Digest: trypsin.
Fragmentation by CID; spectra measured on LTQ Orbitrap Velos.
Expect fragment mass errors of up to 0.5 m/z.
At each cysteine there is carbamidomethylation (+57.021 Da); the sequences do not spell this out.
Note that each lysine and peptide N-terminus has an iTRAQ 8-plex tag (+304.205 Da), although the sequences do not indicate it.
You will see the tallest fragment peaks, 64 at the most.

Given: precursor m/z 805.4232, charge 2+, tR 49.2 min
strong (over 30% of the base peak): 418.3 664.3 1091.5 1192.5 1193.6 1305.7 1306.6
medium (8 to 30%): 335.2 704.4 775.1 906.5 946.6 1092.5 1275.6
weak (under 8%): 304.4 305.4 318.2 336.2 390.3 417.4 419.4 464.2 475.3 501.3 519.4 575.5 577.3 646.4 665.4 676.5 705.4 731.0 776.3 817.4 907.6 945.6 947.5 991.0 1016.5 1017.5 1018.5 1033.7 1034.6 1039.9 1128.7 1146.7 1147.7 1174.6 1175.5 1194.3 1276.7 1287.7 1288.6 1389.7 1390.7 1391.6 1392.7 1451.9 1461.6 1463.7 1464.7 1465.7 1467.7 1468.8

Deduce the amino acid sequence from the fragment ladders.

The neutral mass is 1608.832 Da for the 2+ precursor at m/z 805.4232.

y-ion series, C-terminus onward, starting at 19.018 (water plus a proton):
y2 335.2: +316.2 = a gap (could be C(+57.02) + R, in either order)
y3 464.2: +129.0 = E
y4 577.3: +113.1 = L/I
y5 664.3: +87.0 = S
y7 906.5: +242.2 = a gap (could be E + L/I, or N + Q, in either order)
y8 1034.6: +128.1 = Q
y9 1091.5: +56.9 = G
y10 1192.5: +101.0 = T
The gap from the last y ion to the whole peptide (MH+) is 417.3, which corresponds to L/I with the terminal +304.21

b-ion ladder, read starting at the N-terminus, from a single proton (1.007):
b1 418.3: +417.3 = L/I with the terminal +304.21
b2 519.4: +101.1 = T
b4 704.4: +185.0 = a gap (could be A + N, or G + Q, in either order)
b5 817.4: +113.0 = L/I
b6 946.6: +129.2 = E
b7 1033.7: +87.1 = S
b8 1146.7: +113.0 = L/I
b9 1275.6: +128.9 = E
How far from the last b ion to MH+ minus water? 316.2 = a gap (could be C(+57.02) + R, in either order)

Result: LTGQLESLE<gap 316.2>, incomplete where a mass is shown. Leu and Ile weigh the same, so both are written L.

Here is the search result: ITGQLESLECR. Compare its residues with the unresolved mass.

The gap of 316.2 is C[Carbamidomethyl]R, calculated 316.132.
Calculated mass 1608.845 Da; observed 1608.832 Da.

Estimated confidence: fairly high
Peak assignments: y2-NH3 (318.2); y2 (335.2); a1 (390.3); b1 (418.3); b1 M+1 (419.4); y3 (464.2); b2-H2O (501.3); b2 (519.4); y4 (577.3); y5-H2O (646.4); y5 (664.3); y5 M+1 (665.4); a4 (676.5); b4 (704.4); b4 M+1 (705.4); b5 (817.4); y7 (906.5); y7 M+1 (907.6); b6 (946.6); b6 M+1 (947.5); y8-NH3 (1017.5); y8-NH3 M+1 (1018.5); b7 (1033.7); y8 (1034.6); y9 (1091.5); y9 M+1 (1092.5); b8-H2O (1128.7); b8 (1146.7); y10-H2O (1174.6); y10 (1192.5); y10 M+1 (1193.6); b9 (1275.6); b9 M+1 (1276.7)